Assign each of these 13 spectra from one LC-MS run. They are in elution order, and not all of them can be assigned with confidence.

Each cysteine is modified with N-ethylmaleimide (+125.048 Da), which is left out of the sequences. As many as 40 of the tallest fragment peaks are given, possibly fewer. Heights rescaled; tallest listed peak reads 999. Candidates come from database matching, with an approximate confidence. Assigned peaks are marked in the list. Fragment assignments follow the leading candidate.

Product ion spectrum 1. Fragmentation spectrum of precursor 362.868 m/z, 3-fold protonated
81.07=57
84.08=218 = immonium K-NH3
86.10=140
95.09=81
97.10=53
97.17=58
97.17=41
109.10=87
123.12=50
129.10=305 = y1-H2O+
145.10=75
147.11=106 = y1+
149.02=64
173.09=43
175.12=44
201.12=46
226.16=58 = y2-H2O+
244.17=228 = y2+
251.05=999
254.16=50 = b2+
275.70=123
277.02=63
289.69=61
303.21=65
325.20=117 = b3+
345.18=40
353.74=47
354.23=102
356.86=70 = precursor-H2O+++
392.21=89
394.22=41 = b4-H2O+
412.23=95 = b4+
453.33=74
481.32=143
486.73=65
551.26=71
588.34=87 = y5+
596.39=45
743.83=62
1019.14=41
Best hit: RPASSSEKPK
Assignment confidence: very likely

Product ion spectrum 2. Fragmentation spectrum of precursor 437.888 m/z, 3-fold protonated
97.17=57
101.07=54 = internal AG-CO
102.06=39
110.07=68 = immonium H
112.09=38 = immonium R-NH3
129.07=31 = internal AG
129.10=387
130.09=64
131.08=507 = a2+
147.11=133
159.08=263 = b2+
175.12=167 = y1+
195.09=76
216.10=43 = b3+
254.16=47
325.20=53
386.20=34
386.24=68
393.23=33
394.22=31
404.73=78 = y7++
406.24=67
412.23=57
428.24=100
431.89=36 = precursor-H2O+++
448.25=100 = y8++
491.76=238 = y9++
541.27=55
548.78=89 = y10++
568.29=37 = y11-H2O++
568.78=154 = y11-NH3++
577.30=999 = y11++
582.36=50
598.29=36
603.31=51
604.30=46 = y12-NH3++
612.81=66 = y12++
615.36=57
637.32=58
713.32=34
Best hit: SAGNSSPVHSGRR
Assignment confidence: very likely

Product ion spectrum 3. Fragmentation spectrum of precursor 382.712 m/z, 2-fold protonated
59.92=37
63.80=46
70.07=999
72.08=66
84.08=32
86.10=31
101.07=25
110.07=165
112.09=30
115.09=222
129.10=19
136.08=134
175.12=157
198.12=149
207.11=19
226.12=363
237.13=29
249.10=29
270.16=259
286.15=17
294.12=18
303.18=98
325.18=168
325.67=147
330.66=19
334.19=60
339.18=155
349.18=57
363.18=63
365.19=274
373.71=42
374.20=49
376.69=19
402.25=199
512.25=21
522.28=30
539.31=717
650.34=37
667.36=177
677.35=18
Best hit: no peptide assigned

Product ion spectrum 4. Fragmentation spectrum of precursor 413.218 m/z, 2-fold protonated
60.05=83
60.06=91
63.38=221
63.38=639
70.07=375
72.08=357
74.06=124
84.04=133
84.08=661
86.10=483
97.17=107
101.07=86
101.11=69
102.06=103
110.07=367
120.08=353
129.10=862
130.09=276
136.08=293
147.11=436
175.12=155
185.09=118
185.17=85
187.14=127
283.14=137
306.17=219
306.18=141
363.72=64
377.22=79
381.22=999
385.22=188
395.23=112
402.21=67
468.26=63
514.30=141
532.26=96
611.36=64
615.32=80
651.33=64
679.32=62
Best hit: no confident match

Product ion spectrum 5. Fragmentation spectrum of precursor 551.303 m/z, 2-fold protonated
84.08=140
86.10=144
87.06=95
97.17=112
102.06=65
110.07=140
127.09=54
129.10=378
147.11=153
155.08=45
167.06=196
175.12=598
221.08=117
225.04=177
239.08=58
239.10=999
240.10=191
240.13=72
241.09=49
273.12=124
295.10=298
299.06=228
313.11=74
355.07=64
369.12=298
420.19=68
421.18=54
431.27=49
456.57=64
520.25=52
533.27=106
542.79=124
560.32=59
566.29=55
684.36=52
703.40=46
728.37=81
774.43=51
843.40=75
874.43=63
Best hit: no confident match

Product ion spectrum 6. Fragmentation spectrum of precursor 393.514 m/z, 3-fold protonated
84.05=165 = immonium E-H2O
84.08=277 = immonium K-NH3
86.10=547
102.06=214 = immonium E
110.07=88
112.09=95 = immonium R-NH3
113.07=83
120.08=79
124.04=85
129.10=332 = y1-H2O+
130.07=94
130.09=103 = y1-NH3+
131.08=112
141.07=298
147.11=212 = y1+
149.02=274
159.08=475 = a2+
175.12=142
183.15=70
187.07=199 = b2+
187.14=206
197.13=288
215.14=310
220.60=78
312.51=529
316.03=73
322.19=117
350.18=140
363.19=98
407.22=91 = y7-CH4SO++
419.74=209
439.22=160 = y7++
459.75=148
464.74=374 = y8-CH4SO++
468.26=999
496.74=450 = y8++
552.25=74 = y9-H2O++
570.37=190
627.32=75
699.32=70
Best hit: GEDGRPSWM[+15.9949]K
Assignment confidence: likely

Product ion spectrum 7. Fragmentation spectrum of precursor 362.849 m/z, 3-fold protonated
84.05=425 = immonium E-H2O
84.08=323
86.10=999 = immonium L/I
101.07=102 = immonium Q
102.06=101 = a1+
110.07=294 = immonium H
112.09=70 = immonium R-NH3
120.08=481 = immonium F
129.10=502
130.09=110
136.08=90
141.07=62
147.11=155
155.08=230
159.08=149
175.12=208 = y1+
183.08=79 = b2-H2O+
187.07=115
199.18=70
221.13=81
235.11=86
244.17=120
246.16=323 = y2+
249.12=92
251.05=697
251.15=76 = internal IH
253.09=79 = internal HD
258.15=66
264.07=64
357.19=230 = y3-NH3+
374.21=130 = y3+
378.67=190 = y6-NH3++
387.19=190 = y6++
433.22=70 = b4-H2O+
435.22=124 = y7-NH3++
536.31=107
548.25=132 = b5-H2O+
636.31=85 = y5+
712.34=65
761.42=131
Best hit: EAIHDFQAR
Assignment confidence: very likely

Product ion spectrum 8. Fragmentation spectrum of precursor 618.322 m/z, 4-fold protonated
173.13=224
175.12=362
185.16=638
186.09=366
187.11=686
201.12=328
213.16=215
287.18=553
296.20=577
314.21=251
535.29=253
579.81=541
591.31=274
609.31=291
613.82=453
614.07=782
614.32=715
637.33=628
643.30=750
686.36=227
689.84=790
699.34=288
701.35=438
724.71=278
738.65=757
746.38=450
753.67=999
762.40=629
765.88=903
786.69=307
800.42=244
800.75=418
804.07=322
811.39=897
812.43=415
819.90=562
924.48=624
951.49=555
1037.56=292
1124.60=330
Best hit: no reliable match

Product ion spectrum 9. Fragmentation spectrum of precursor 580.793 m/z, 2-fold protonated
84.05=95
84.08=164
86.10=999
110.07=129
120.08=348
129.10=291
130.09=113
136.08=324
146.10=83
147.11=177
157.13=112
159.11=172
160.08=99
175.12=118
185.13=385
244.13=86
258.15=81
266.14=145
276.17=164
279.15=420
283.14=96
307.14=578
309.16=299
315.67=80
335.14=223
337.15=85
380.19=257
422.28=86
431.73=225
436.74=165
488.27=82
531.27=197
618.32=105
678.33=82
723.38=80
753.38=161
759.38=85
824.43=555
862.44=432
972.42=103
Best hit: unassigned

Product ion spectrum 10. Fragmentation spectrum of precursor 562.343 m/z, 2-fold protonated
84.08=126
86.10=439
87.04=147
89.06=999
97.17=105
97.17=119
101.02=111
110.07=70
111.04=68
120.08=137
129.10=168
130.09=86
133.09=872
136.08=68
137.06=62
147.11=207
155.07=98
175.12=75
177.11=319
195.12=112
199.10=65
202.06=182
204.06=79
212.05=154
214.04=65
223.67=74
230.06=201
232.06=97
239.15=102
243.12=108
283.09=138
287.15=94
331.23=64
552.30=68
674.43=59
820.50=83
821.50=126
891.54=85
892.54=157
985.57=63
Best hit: unassigned

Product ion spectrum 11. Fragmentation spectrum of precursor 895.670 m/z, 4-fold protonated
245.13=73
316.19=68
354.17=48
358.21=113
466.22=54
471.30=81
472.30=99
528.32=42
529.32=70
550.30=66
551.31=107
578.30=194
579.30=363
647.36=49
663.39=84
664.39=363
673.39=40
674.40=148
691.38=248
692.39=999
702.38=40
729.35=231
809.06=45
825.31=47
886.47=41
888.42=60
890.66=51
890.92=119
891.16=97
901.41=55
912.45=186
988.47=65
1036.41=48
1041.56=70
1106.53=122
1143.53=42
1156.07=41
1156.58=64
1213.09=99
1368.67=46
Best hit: none found

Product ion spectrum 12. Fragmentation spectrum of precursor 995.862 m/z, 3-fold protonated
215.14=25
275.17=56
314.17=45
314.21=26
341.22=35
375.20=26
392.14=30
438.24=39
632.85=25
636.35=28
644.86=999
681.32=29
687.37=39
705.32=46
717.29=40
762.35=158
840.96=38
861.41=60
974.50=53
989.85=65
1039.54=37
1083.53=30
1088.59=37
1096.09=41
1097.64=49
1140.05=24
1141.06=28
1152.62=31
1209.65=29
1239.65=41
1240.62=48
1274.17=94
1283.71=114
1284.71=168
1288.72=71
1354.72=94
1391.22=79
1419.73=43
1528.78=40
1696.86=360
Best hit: no reliable match

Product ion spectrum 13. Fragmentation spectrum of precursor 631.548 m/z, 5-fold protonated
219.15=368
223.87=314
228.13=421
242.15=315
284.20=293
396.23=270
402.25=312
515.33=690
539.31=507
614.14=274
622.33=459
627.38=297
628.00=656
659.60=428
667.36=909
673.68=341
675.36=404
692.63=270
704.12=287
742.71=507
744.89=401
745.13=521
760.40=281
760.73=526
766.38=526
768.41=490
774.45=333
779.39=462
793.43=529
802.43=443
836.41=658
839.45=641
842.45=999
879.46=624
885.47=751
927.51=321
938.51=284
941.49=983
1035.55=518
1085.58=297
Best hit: unassigned

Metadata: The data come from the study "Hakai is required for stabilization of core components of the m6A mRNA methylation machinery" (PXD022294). Origin (species): Drosophila melanogaster. Experimental condition: strain: S2R+; material: cells; genotype: control knockdown (lacZ dsRNA). Protein cleavage by trypsin. Instrument used: Q Exactive Plus. Fragmentation used: HCD.